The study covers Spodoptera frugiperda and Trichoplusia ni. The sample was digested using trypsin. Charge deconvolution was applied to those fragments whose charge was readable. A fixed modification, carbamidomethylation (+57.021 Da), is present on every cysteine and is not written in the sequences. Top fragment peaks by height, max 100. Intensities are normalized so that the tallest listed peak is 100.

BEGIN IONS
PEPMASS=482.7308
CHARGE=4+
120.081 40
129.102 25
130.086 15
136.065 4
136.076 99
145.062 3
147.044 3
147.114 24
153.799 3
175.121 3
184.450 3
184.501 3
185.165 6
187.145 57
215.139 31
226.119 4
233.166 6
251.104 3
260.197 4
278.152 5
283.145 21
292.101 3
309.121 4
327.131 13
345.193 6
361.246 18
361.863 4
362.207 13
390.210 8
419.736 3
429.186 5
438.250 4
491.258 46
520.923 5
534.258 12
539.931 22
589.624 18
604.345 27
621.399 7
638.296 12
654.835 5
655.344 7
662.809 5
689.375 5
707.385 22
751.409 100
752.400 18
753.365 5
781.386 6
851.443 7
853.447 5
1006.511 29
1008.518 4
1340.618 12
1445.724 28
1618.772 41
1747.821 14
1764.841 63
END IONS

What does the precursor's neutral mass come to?
(m/z − 1.00728) × 4 = 1926.894 Da.

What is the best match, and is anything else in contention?
YFGDHSSKPQVQEFMK (confidence 99%)

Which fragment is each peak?
120.081 is Imm-F, 129.102 is y1-H2O, 130.086 is y1-NH3, 136.076 is Imm-Y, 147.114 is y1, 278.152 is y2, 283.145 is a2, 520.923 is y13(3+), 539.931 is y14(3+), 654.835 is y11(2+), 781.386 is y6, 1006.511 is y8, 1445.724 is y12, 1747.821 is y15-NH3, 1764.841 is y15

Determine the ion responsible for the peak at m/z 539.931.
That peak, m/z 539.931, is y14(3+): the last 14 residues (GDHSSKPQVQEFMK), charge 3+.

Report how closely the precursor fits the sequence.
Expected m/z 482.7306; deviation +0.3 ppm.

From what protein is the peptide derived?
Proline dehydrogenase (LOC113503213, A0A7E5WJN1, Trichoplusia ni), residues 284 to 299.